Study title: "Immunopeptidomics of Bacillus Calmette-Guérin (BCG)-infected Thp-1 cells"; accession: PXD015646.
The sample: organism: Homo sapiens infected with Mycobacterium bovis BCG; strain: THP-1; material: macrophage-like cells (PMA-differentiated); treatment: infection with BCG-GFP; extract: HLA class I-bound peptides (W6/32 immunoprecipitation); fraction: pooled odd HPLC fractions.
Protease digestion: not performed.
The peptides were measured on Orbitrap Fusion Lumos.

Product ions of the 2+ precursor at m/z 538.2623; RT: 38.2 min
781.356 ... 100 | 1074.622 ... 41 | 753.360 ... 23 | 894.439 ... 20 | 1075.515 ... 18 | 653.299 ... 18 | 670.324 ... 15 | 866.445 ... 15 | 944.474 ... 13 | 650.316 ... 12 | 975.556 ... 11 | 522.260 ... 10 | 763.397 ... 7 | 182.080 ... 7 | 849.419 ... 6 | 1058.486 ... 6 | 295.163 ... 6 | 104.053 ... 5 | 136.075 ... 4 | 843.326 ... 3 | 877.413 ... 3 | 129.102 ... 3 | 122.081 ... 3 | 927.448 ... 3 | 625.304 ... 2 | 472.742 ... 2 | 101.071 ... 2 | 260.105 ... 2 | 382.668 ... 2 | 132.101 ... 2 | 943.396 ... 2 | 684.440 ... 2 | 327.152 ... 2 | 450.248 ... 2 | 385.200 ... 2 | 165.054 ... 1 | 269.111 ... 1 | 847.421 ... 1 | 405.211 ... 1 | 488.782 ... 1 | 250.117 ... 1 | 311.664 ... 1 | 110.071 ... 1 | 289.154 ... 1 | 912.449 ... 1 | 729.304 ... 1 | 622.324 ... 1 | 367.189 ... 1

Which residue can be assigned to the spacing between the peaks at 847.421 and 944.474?
The residue mass of proline (P) is 97.053, which matches the gap of 97.053.

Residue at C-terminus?
Tyrosine, i.e. Y.

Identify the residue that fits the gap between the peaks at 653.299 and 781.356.
The separation is 128.057, consistent with glutamine (Q) at residue mass 128.059.

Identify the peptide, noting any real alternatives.
* MPRHMQLY, very high, 99%

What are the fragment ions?
182.080 (y1), 295.163 (y2), 847.421 (y6), 944.474 (y7), 472.742 (y7^2), 385.200 (b3), 522.260 (b4), 653.299 (b5), 327.152 (b5^2), 781.356 (b6), 894.439 (b7), 405.211 (y3-H2O), 927.448 (y7-NH3), 367.189 (b3-H2O), 382.668 (b6-NH3^2), 877.413 (b7-NH3), 625.304 (a5), 753.360 (a6), 866.445 (a7), 1075.515 (prec), 260.105 (internal MQ), 650.316 (internal PRHMQ), 763.397 (internal PRHMQL), 101.071 (imm(Q)), 104.053 (imm(M)), 110.071 (imm(H)), 136.075 (imm(Y))

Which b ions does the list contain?
b3, b4, b5, b6 and b7.

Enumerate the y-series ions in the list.
y1, y2, y6 and y7.

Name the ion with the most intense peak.
That peak, m/z 781.356, is b6: the first 6 residues (MPRHMQ), charge 1+.